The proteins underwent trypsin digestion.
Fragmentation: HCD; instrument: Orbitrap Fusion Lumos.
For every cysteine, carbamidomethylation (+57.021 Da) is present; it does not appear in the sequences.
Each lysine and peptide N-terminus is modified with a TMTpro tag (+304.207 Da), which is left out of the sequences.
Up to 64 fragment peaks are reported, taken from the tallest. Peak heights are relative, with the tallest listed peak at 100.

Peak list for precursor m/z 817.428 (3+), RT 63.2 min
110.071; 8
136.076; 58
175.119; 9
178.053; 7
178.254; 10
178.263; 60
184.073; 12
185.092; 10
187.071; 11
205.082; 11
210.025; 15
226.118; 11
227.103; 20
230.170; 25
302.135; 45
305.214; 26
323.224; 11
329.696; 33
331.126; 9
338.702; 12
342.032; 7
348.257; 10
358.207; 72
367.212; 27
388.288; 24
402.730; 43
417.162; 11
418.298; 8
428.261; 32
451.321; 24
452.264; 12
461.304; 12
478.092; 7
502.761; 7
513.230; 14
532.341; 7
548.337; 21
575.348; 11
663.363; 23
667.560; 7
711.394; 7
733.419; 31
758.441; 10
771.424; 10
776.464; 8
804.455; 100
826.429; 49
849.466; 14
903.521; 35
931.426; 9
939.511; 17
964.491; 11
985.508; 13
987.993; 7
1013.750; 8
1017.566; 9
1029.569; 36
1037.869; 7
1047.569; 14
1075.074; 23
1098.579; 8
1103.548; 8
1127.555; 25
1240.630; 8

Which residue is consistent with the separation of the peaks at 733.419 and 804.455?
The spacing of 71.036 matches alanine (A), whose residue mass is 71.037.

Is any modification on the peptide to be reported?
None to report.

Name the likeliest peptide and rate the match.
GVNTGAVGSYIYDKDPEG, 99%

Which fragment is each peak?
imm Y: 136.076
y2-H2O: 187.071
y2: 205.082
y3: 302.135
cleaved tag: 305.214
y4: 417.162
b2: 461.304
b3: 575.348
int DKD: 663.363
b5: 733.419
a6: 776.464
b6: 804.455
int YDKD: 826.429
y5: 849.466
b7: 903.521
y6: 964.491
b14^2: 1017.566
b9-H2O: 1029.569
b9: 1047.569
b15^2: 1075.074
y7: 1127.555
y8: 1240.630